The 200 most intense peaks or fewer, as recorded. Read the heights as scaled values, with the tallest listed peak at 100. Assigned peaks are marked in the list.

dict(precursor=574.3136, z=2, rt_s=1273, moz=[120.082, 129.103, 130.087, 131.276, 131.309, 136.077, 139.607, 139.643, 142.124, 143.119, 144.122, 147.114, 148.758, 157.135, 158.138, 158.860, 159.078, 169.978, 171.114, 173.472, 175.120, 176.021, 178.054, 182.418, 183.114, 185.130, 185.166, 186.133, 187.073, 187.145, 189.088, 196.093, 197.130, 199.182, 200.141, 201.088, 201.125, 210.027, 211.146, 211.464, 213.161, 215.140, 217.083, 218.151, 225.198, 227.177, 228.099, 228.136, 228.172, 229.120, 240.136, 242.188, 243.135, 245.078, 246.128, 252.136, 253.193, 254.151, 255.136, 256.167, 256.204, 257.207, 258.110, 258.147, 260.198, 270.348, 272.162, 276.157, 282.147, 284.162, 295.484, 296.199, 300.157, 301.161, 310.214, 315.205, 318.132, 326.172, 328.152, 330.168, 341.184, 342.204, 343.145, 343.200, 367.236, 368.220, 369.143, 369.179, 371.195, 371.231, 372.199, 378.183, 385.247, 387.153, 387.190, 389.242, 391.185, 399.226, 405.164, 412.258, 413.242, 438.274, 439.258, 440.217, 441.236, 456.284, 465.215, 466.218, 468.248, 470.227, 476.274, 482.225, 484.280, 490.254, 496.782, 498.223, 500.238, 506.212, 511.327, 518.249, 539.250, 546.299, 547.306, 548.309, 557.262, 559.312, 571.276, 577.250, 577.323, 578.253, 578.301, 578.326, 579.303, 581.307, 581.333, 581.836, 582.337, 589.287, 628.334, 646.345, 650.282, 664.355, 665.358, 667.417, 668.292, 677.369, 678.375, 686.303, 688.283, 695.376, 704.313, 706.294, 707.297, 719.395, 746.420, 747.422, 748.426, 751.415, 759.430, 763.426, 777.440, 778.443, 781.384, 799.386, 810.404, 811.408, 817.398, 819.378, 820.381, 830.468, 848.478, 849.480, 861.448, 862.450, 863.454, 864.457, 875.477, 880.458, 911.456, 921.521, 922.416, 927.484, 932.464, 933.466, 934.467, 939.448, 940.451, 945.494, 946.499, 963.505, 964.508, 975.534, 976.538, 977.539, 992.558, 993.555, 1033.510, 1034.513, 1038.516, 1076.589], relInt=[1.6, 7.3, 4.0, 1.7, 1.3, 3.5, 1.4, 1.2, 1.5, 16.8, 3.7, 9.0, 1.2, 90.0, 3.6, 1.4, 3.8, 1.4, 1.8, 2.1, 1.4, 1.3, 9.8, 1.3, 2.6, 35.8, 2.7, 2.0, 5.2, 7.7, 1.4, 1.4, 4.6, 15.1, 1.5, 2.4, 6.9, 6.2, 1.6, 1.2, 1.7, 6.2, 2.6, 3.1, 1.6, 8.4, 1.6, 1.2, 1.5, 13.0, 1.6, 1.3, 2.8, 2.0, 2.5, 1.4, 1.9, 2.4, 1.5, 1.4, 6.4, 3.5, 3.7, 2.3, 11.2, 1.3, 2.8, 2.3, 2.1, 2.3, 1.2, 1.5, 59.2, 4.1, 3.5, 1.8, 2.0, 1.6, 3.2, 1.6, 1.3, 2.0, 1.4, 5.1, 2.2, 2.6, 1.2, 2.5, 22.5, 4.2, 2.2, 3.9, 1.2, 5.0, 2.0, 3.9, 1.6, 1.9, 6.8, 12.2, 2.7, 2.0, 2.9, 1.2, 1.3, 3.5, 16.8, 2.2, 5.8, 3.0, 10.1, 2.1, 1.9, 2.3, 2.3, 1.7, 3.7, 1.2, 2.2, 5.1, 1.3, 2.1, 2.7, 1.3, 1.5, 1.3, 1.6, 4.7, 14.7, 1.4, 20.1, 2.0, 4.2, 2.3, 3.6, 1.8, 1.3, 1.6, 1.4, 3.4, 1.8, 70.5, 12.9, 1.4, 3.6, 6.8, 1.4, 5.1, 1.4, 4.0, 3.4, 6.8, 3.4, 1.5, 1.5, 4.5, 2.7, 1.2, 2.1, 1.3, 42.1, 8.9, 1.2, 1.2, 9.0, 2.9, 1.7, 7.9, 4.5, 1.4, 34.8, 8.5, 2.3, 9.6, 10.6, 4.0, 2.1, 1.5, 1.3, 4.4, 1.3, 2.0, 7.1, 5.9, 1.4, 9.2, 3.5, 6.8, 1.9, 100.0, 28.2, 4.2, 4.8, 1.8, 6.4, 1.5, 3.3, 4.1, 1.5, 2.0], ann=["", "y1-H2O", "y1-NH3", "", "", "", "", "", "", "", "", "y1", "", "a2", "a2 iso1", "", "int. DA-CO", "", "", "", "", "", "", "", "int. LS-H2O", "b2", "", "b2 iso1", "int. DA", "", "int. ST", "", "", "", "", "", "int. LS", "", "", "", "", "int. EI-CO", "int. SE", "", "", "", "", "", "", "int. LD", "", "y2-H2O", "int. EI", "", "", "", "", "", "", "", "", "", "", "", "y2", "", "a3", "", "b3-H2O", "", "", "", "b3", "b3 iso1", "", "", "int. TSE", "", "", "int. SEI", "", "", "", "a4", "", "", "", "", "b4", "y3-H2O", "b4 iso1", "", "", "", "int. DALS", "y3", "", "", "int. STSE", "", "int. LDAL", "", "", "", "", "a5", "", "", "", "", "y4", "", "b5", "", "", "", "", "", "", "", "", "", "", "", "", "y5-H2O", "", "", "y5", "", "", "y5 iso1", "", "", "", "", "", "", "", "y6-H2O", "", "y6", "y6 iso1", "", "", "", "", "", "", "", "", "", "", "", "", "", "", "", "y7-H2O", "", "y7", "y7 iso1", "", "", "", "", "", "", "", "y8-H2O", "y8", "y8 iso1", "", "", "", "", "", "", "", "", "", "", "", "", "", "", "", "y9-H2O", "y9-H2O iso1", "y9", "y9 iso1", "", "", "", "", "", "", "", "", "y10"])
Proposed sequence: ALDALSTSEIK, probability 99%
Molecular formula: C49H86N12O19; Explained intensity: 58%; Protein: Translation initiation factor IF-2 (infB, Q1Q1G5); Residues: 558-568; Species: Kuenenia stuttgartiensis; Residues whose order the peaks leave open: none

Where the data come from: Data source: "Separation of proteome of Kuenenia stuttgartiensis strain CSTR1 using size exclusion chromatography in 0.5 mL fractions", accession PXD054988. Sample: Candidatus Kuenenia stuttgartensis. The proteins were cleaved with trypsin. MS instrument: Orbitrap Fusion | fragmentation: HCD.